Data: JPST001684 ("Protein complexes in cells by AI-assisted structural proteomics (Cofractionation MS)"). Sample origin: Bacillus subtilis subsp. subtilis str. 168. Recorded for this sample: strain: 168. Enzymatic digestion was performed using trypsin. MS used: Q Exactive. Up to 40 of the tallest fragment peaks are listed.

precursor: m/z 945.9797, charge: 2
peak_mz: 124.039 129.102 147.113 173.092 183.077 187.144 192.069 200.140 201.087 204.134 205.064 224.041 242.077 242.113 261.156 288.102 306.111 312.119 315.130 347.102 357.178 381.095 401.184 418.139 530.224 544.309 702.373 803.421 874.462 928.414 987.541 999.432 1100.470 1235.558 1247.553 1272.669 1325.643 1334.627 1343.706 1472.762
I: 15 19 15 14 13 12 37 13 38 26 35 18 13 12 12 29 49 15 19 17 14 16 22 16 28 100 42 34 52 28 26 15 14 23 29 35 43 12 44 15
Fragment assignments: 147.113 y(1) +K, 204.134 y(2) +G, 544.309 y(6), 702.373 y(8) +GT, 803.421 y(9) +T, 874.462 y(10) +A, 987.541 y(11) +I, 1272.669 y(14) +GDI, 1343.706 y(15) +A, 1472.762 y(16) +E, 205.064 b(2) +GM(ox), 306.111 b(3) +T, 129.102 y(1)-H2O, 242.113 b(3)-CH4SO, 288.102 b(3)-H2O, 401.184 b(4)-H2O, 530.224 b(5)-H2O, 173.092 int(AT), 183.077 int(EA-H2O), 201.087 int(EA), 357.178 int(AGDI)
Putative IDs:
1. GM(ox)TLEAGDIIATGTPSGVGK [0.99]
Calculated mass: 1889.9404 Da
Error: +2.3 ppm
Explained intensity: 64%
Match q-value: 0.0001
Protein: Oxaloacetate tautomerase YisK (yisK, O06724)
Position in protein: 253-272
Taxon: Bacillus subtilis
Order taken from the database: G1-M2, G7-I9, G13-T14, P15-V18